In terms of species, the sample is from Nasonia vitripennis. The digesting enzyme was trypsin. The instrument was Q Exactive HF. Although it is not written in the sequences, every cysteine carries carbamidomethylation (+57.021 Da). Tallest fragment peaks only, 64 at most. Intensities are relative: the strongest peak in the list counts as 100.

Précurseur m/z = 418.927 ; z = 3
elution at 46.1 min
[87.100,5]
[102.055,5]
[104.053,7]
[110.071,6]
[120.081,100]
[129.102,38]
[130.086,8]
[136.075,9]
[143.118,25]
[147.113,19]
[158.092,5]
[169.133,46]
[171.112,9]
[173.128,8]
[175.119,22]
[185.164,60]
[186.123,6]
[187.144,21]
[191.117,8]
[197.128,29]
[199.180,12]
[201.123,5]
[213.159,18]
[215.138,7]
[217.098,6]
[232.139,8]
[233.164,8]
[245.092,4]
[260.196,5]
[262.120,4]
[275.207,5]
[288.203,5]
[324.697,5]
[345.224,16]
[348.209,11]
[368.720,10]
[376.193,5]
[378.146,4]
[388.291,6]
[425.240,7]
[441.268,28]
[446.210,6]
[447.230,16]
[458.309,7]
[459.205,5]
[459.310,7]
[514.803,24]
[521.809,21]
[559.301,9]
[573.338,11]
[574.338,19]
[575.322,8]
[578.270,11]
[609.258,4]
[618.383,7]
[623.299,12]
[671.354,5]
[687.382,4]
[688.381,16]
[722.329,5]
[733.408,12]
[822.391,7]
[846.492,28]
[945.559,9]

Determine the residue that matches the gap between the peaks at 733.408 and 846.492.
Taking the difference yields 113.084, in agreement with leucine or isoleucine (L/I), residue mass 113.084.

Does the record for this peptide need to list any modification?
Modifications to report: none.

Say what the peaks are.
Imm-E = 102.055, y1-H2O = 129.102, y1-NH3 = 130.086, y1 = 147.113, a2 = 185.164, b2 = 213.159, y2 = 275.207, y9+++ = 348.209, y3 = 388.291, internal-PVID = 425.240, internal-IDTE = 459.205, y9++ = 521.809, y5 = 618.383, y6 = 733.408, y7 = 846.492, y8 = 945.559

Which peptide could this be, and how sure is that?
1. IVPVIDTELKK, high, 99%
Looks chimeric with: FNDILGR (2+, m/z 417.73): y1 = 175.119, y2 = 232.139, b2 = 262.120, y3 = 345.224, y4 = 458.309, y5 = 573.338, y6 = 687.382